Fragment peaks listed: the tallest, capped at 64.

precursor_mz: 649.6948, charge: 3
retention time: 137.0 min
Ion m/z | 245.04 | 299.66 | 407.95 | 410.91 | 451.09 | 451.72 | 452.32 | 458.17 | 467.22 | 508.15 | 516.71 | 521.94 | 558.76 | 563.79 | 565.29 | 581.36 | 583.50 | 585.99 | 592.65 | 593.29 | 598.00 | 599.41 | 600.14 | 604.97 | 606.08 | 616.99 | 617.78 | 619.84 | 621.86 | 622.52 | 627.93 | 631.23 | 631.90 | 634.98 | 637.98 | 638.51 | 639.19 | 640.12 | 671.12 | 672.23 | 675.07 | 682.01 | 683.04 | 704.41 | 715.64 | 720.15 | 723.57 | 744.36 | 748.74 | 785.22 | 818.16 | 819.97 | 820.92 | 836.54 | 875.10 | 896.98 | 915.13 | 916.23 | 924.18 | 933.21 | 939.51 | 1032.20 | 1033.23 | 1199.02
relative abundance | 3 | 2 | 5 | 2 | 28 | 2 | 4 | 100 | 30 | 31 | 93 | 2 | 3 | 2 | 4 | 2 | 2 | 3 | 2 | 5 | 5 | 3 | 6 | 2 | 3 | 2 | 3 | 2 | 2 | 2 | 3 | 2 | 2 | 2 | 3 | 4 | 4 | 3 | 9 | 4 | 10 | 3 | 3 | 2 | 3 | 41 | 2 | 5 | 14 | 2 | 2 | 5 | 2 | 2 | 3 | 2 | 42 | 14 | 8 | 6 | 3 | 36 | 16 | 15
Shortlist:
  [TMTpro]-EEEQIVPFYGK[TMTpro] 0.99
PTMs: a TMTpro tag on the N-terminus and a TMTpro tag on K11 | Molecular formula: C78[13C]14H141N15[15N]4O26 | Theoretical neutral mass: 1946.0646 Da | Intensity explained: 78% | Cleavages seen: 7 of 10 | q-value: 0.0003 | Observed mass: 1946.063 Da
Peak assignments: 451.09 (y1), 508.15 (y2), 671.12 (y3), 915.13 (y5), 458.17 (y5++), 819.97 (b4), 933.21 (b5), 467.22 (b5++), 1032.20 (b6), 516.71 (b6++), 565.29 (b7++), 638.51 (b8++), 720.15 (b9++), 748.74 (b10++), 675.07 (b3-NH3), 672.23 (y3 isotope), 820.92 (b4 isotope), 916.23 (y5 isotope), 1033.23 (b6 isotope)

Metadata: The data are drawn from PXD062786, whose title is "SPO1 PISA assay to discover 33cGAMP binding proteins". Material from Bacillus phage SPO1 was analysed. The digest was prepared with trypsin. The measurements used Orbitrap Eclipse as the mass spectrometer and CID for fragmentation. Expect fragment mass errors of up to 0.5 m/z.